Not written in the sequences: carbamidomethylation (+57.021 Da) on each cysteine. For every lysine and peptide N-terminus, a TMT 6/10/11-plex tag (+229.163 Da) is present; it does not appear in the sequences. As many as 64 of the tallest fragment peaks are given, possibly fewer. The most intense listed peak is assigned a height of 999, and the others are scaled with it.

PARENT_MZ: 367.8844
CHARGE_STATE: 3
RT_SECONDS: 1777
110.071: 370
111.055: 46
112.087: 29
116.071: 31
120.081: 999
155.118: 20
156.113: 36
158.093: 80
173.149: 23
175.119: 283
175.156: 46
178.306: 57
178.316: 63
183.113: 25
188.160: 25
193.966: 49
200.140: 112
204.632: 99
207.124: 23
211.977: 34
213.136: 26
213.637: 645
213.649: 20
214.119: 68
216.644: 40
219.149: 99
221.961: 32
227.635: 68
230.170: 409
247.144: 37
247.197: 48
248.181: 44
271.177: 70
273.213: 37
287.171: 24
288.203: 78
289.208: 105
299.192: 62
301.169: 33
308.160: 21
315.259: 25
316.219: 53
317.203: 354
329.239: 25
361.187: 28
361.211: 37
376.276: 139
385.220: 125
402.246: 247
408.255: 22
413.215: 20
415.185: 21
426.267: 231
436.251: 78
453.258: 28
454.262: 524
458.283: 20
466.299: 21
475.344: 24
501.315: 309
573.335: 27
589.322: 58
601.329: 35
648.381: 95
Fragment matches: y1 +R (175.119); y2 +L (288.203); y3 +N (402.246); y4 +V (501.315); y5 +F (648.381); b1 +S (317.203); b2 +H (454.262); b2 2+ (227.635); b3 +F (601.329); b3 2+ (301.169); y1-NH3 (158.093); y2-NH3 (271.177); y3-NH3 (385.220); b2-H2O (436.251); a1 (289.208); a2 (426.267); a3 (573.335); internal-VN (214.119); internal-FV-CO (219.149); internal-FV (247.144); internal-FVN (361.187); immonium H (110.071); immonium R-NH3 (112.087); immonium F (120.081); intact tag (230.170)
Assignment: SHFVNLR
Estimated probability: 99%
Elemental formula: C47[13C]4H81N14[15N]O12
Share of listed intensity explained: 69%
Bonds covered: 6 of 6
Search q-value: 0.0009
Precursor neutral mass: 1100.631 Da

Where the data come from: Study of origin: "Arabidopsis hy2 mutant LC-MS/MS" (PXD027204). Sampled organism(s): Arabidopsis thaliana. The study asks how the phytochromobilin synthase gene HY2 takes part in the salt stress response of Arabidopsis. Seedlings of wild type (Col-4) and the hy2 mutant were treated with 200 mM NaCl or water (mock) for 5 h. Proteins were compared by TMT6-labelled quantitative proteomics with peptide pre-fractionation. Experimental condition: strain: Col-4; material: seedlings; genotype: wild type; medium: half-strength Murashige and Skoog, 1% sucrose, agar; fraction: 5. Digest: trypsin. Run on Orbitrap Fusion Lumos, fragmented with HCD.